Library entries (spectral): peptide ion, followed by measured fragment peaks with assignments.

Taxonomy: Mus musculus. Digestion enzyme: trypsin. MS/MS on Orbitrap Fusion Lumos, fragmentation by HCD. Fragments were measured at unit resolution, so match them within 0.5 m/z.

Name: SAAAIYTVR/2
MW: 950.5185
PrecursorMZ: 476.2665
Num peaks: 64
123.11 5
127.09 7
128.20 6
129.11 11
130.21 4
131.13 54 a2
143.08 6
157.13 11 y1-H2O
158.22 5
159.04 73 b2
160.07 5
175.09 16 y1
185.14 20
187.04 4
201.02 9
214.21 5
216.08 44
230.10 68 b3
231.07 6
248.15 12
256.17 8 y2-H2O
258.09 7
273.07 8
283.22 6 b4-H2O
301.11 29 b4
302.14 5
306.06 5
326.34 5
338.85 5
346.10 4
359.18 8
360.21 4
361.52 4
375.30 17 y3
376.38 5 y3 M+1
414.33 6 b5
429.59 4
431.34 6
449.15 7
458.47 10
467.52 4
490.17 6
493.87 4
500.96 4
505.46 5
519.58 4
520.33 5 y4-H2O
521.19 6
533.18 7
534.16 4
536.53 5
538.28 100 y4
539.30 20 y4 M+1
540.14 4
546.85 5
551.12 4
553.47 4
609.57 4
651.40 47 y5
652.36 19 y5 M+1
722.41 70 y6
723.45 25 y6 M+1
793.47 79 y7
794.49 34 y7 M+1
P(correct): 99%

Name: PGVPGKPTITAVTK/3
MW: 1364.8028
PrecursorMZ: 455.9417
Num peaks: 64
127.03 10 a2
129.09 82 y1-H2O
130.07 18
131.21 7
136.10 22
147.01 19 y1
155.04 100 b2
156.09 8
171.11 9
172.98 7
175.02 7
181.06 6
186.07 33
187.05 8
197.13 7
199.08 9
226.13 19 a3
227.10 7
230.17 8 y2-H2O
248.15 20 y2
254.11 46 b3
255.14 8
272.19 6
283.16 76
284.27 15
309.06 6
326.27 7
347.25 8 y3
357.14 6
371.34 10
380.20 11 a5
381.21 6
399.74 9
408.13 8 b5
415.74 31 y8++
416.47 15
418.23 11 y4
438.24 9
439.22 7
450.17 8 parent-H2O+++
466.28 8
480.08 9 y9++
484.27 11
508.42 6 y10++
519.33 18 y5
536.31 8 b6
548.07 14
556.82 55 y11++
557.50 44
583.36 10
606.66 7
632.40 17 y6
634.62 11
635.45 6
733.45 18 y7
734.41 11
746.46 7
766.51 8
812.53 11
830.53 79 y8
831.51 34 y8 M+1
832.57 6
865.56 7
1015.71 7 y10
P(correct): 99%

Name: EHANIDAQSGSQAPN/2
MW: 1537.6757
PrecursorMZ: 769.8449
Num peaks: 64
213.14 7 y2-NH3
230.05 100 y2
267.19 9 b2
300.06 6
301.10 9 y3
338.05 6 b3
414.43 9
452.12 7 b4
507.36 5
546.62 7
551.72 5
555.07 5
564.89 7
565.60 5
591.30 7
602.25 6
611.06 6
615.39 5
628.61 7
630.61 9
633.81 6
641.16 5
642.30 5
655.69 9
662.39 8 b6-H2O
663.41 6
673.80 9
680.47 9 b6
681.09 6
683.33 7
685.15 6
689.97 5
709.18 6
710.49 5
718.89 5
720.86 8
722.98 10
726.38 10
729.76 6
741.45 8
751.31 11 b7
752.31 6 b7 M+1
753.28 5
758.39 13
826.78 5
830.43 5
853.76 9
861.36 5 b8-H2O
862.44 5
897.02 5
945.46 16
946.20 26
948.41 6 b9-H2O
971.59 5
976.52 6
983.56 5
1110.61 5 b11
1220.43 10 b12-H2O
1238.64 12 b12
1281.63 5 a13
1291.69 10 b13-H2O
1292.53 6
1309.67 22 b13
1310.67 8 b13 M+1
P(correct): 99%